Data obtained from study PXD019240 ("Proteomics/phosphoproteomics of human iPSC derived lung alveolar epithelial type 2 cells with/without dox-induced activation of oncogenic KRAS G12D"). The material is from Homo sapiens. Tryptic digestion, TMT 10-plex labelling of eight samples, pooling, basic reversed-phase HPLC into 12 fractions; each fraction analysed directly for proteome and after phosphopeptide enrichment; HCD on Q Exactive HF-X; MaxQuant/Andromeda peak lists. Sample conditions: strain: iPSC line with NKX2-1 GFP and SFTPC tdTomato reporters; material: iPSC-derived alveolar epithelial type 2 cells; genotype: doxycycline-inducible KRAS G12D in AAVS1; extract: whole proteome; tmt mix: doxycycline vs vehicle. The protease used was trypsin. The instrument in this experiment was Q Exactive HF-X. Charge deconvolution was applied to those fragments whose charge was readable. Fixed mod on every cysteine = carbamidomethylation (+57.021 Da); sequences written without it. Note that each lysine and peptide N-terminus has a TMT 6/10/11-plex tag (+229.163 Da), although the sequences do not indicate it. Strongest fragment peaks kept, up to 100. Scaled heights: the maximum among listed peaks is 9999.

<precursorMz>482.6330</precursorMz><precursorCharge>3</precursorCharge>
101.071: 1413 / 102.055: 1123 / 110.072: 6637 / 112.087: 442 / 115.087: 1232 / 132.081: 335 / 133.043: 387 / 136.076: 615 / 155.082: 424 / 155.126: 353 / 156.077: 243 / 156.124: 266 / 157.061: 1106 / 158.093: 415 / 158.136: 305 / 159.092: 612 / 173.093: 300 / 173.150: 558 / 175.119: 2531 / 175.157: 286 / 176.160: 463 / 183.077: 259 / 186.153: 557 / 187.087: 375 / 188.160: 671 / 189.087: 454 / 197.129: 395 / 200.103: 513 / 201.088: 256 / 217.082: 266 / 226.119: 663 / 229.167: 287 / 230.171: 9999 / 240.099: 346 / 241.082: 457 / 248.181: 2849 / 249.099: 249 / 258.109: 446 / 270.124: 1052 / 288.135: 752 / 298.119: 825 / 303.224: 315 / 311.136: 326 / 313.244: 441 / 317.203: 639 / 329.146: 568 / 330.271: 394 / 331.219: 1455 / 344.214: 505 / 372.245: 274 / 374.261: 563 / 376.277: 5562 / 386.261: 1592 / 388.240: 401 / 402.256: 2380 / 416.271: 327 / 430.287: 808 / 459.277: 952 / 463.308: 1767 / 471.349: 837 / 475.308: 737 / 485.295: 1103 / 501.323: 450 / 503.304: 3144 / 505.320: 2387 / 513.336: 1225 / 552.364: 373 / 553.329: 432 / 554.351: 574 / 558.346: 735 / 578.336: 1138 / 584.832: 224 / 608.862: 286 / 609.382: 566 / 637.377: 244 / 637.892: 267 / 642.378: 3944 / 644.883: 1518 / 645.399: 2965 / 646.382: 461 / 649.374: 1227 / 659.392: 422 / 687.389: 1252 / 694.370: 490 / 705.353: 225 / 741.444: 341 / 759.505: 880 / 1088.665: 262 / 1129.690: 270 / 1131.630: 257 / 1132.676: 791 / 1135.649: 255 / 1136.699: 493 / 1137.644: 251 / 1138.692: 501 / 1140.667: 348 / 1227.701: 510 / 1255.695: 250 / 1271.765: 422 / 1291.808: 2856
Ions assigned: 175.119 (y1); 759.505 (y4); 1129.690 (y7); 317.203 (b1); 430.287 (b2); 558.346 (b3); 687.389 (b4); 1271.765 (b7); 158.093 (y1-NH3); 659.392 (a4); 101.071 (imm Q); 102.055 (imm E); 112.087 (imm R-NH3); 230.171 (cleaved tag)
Assignment: SIQEVQKR
Confidence: strong
Modifications: only the fixed ones
Calculated monoisotopic mass: 1444.8768 Da
Mass error: +0.3 ppm
Matched intensity: 22%
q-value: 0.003
Protein: Exosome RNA helicase MTR4 (MTREX, P42285)
Position in protein: 762-769
Order taken from the database: V5-K7